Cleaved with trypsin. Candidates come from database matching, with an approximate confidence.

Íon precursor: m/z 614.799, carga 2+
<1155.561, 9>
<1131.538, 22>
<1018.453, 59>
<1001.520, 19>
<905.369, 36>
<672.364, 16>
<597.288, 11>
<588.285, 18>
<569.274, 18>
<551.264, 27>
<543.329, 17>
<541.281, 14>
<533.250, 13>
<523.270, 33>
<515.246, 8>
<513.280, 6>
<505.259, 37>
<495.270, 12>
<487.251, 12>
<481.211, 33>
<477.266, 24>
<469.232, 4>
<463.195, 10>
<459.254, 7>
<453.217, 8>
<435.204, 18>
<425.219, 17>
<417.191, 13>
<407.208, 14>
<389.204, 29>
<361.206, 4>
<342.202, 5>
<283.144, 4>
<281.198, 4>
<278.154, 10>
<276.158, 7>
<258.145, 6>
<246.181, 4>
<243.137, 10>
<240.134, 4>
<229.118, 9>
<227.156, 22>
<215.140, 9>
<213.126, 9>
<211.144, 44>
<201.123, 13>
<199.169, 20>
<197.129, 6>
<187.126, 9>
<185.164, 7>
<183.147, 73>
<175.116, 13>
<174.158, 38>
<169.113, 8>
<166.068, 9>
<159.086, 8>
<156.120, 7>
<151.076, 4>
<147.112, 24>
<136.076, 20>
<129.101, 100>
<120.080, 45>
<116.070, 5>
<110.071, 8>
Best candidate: PLLSDDYFMK - very high, 99%
PTMs: none; Formula: C57H85N11O17S; Theoretical neutral mass: 1227.5846 Da; Explained intensity: 43%; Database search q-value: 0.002; Precursor neutral mass: 1227.583 Da; Termini: one end was not made by the enzyme; Residues the ladder does not order: S4-D6
Matched peaks:
<1155.561, 9> <?>
<1131.538, 22> <y9>
<1018.453, 59> <y8>
<1001.520, 19> <?>
<905.369, 36> <y7>
<672.364, 16> <?>
<597.288, 11> <?>
<588.285, 18> <y4>
<569.274, 18> <?>
<551.264, 27> <?>
<543.329, 17> <?>
<541.281, 14> <?>
<533.250, 13> <?>
<523.270, 33> <?>
<515.246, 8> <?>
<513.280, 6> <?>
<505.259, 37> <?>
<495.270, 12> <?>
<487.251, 12> <?>
<481.211, 33> <?>
<477.266, 24> <?>
<469.232, 4> <?>
<463.195, 10> <?>
<459.254, 7> <?>
<453.217, 8> <?>
<435.204, 18> <?>
<425.219, 17> <y3>
<417.191, 13> <?>
<407.208, 14> <y3-H2O>
<389.204, 29> <?>
<361.206, 4> <?>
<342.202, 5> <?>
<283.144, 4> <?>
<281.198, 4> <?>
<278.154, 10> <y2>
<276.158, 7> <?>
<258.145, 6> <?>
<246.181, 4> <?>
<243.137, 10> <?>
<240.134, 4> <?>
<229.118, 9> <?>
<227.156, 22> <?>
<215.140, 9> <?>
<213.126, 9> <?>
<211.144, 44> <b2>
<201.123, 13> <?>
<199.169, 20> <?>
<197.129, 6> <?>
<187.126, 9> <?>
<185.164, 7> <?>
<183.147, 73> <a2>
<175.116, 13> <?>
<174.158, 38> <?>
<169.113, 8> <?>
<166.068, 9> <?>
<159.086, 8> <?>
<156.120, 7> <?>
<151.076, 4> <?>
<147.112, 24> <y1>
<136.076, 20> <imm. Y>
<129.101, 100> <y1-H2O>
<120.080, 45> <imm. F>
<116.070, 5> <?>
<110.071, 8> <?>